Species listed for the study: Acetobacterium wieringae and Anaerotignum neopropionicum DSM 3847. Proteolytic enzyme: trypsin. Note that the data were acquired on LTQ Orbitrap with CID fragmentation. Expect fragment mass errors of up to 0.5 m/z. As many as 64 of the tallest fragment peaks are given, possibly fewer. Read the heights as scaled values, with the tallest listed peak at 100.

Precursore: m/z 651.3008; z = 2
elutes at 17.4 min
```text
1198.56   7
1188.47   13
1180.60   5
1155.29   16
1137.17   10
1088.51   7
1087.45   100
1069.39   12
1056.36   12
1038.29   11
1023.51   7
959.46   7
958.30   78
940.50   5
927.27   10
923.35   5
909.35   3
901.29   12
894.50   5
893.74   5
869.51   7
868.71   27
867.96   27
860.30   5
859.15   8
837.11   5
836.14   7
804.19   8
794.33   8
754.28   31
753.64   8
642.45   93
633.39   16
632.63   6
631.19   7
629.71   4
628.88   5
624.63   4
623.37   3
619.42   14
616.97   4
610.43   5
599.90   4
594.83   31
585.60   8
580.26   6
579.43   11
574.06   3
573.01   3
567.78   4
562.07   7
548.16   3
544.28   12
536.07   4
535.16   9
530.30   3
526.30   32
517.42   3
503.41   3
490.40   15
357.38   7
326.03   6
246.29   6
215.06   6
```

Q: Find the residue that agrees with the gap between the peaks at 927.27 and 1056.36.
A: A difference of 129.09 is observed; it matches glutamate (E), residue mass 129.04.

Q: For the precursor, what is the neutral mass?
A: 1300.587 Da, which is the difference m/z − 1.00728 multiplied by 2.

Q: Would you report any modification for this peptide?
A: Yes. Modification entry: oxidation on M5.

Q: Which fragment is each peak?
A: 754.28 [y6], 901.29 [y7 +M[Oxidation]], 958.30 [y8 +G], 1087.45 [y9 +E], 544.28 [y9++], 1188.47 [y10 +T], 594.83 [y10++], 215.06 [b2 +IT], 548.16 [b5 +EGM[Oxidation]], 927.27 [b8 +TYD], 1056.36 [b9 +E], 1155.29 [b10 +V], 1069.39 [y9-H2O], 535.16 [y9-H2O++], 326.03 [b3-H2O], 530.30 [b5-H2O], 631.19 [b6-H2O], 794.33 [b7-H2O], 909.35 [b8-H2O], 1038.29 [b9-H2O], 642.45 [precursor-H2O++], 959.46 [y8 isotope], 1088.51 [y9 isotope]

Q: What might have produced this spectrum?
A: ITEGM[Oxidation]TYDEVK
Confidence: 99%

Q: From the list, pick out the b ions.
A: b2, b5, b8, b9 and b10.

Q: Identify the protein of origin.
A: Outer membrane protein assembly factor BamE (FXB42_14810, A0A5D0WI15, Acetobacterium wieringae), residues 141 to 151.

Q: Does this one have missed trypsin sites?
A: No missed sites.

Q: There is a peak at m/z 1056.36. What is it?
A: Assignment for m/z 1056.36: b9, i.e. the first 9 residues (ITEGMTYDE), charge 1+.